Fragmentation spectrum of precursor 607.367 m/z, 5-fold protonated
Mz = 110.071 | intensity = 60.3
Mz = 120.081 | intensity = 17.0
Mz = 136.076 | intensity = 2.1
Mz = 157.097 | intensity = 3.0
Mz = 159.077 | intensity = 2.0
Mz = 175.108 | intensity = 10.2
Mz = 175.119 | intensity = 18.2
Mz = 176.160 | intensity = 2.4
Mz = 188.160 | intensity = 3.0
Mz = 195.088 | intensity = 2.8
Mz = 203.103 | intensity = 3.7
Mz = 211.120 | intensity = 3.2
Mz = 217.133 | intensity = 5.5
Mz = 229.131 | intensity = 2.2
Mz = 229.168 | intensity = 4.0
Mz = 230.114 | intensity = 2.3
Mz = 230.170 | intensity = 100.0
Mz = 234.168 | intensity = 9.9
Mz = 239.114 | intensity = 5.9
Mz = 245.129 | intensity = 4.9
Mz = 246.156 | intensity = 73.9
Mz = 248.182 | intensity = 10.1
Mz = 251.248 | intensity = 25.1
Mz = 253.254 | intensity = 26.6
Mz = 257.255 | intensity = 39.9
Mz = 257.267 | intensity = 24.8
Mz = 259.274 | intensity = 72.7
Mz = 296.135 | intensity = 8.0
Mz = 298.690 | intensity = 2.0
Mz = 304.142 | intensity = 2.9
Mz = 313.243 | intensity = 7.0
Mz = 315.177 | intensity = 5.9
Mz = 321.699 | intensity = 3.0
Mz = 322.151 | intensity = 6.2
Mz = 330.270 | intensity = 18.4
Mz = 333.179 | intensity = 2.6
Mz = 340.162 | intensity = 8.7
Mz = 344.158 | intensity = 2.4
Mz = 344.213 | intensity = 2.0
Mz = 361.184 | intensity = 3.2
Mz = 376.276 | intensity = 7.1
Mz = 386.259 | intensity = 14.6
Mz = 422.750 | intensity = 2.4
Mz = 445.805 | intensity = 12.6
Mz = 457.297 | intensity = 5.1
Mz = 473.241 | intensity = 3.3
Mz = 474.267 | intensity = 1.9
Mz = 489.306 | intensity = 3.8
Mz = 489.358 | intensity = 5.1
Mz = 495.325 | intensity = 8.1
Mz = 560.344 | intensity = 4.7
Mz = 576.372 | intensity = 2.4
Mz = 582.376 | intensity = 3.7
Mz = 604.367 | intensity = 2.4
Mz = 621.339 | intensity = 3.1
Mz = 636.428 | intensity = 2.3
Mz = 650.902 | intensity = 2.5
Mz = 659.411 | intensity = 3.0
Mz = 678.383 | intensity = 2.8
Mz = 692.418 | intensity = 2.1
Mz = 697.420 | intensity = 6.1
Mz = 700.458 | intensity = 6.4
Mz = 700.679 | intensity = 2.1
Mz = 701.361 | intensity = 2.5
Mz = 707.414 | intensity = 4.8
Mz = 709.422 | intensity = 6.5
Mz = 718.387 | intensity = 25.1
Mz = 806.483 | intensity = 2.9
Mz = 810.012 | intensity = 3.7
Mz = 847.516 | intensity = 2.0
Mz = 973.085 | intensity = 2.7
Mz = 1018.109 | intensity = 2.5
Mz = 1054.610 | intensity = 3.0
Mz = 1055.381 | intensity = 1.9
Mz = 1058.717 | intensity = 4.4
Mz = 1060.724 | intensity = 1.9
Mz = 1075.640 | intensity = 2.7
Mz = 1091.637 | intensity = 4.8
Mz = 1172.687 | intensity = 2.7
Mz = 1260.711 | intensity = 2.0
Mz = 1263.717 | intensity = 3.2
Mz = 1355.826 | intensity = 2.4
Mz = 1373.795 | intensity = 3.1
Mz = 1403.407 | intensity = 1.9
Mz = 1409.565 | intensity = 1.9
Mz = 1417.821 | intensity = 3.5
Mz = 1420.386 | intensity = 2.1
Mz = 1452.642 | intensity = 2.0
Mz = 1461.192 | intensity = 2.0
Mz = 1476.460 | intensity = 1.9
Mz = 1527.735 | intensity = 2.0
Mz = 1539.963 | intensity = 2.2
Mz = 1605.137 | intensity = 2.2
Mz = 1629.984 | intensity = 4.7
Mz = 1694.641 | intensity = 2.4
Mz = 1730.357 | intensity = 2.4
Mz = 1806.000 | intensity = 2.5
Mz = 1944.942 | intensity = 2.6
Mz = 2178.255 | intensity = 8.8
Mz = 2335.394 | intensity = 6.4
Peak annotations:
H immonium 110.07
F immonium 120.08
a2 175.11
y1 175.12
b2 203.10
y2-17 229.13
cleaved tag 230.17
y2 246.16
b3-18 322.15
b3 340.16
y3-17 344.16
y3 361.18
b5^2+ 422.75
int PFLD 473.24
y4 474.27
int AMK[+229.1629] 560.34
int K[+229.1629]FA 576.37
y5 621.34
int AMK[+229.1629]V 659.41
b4 697.42
int TQLK[+229.1629] 700.46
y6-17 701.36
int K[+229.1629]FAM 707.41
y10^2+ 709.42
y6 718.39
y7 1075.64
y12 1629.98
Putative IDs:
  TTHK[+229.1629]FAMK[+229.1629]VITQLK[+229.1629]PFLDAR	99%
PTMs: a TMT 6/10/11-plex tag on K4, a TMT 6/10/11-plex tag on K8 and a TMT 6/10/11-plex tag on K14
Share of listed intensity explained: 45%
Backbone bonds with an ion: 13 of 19
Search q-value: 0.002
Measured neutral mass: 3031.799 Da

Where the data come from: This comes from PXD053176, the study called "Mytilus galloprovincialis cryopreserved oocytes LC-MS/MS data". Species of origin: Mytilus galloprovincialis. The sample: material: oocytes; multiplexed conditions: seawater control, DMSO 1.5 M, ethylene glycol 1.5 M, each cryoprotectant with flash freezing or monitored slow freezing; fraction: 8. Digestion protease: trypsin. Instrument: LTQ Orbitrap Elite.